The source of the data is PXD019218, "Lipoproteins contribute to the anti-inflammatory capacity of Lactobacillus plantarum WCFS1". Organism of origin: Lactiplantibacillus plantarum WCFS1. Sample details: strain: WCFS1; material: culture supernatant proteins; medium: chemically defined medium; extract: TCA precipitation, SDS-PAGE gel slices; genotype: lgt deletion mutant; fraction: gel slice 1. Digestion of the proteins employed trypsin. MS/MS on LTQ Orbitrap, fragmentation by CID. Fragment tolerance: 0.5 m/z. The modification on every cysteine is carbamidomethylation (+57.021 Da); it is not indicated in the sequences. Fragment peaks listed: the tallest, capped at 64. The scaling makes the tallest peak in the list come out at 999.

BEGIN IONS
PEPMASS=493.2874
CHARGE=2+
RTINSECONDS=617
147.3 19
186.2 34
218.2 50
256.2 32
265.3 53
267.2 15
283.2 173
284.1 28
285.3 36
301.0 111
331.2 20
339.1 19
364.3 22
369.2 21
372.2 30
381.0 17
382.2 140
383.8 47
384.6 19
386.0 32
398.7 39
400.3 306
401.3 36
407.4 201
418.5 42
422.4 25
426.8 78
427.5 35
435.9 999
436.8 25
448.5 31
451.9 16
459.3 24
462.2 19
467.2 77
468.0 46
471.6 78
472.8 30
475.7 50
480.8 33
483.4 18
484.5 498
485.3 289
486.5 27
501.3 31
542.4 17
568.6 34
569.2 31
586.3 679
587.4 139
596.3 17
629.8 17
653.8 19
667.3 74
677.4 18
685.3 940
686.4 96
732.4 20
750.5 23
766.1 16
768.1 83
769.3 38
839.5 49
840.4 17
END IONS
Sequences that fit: {"N(+0.98)GKVTPGIAK": 0.99}
Modified residues: deamidation on N1
Calculated mass: 984.5604 Da
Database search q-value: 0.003
Species: Lactiplantibacillus plantarum
Neutral mass: 984.560 Da
Labelled peaks:
218.2 y2
331.2 y3
586.3 y6
685.3 y7
407.4 y8 2+
435.9 y9 2+
301.0 b3
400.3 b4
501.3 b5
839.5 b9
667.3 y7-H2O
283.2 b3-H2O
382.2 b4-H2O
750.5 b8-H2O
372.2 a4
484.5 p-H2O 2+
401.3 b4 isotope
587.4 y6 isotope
686.4 y7 isotope
840.4 b9 isotope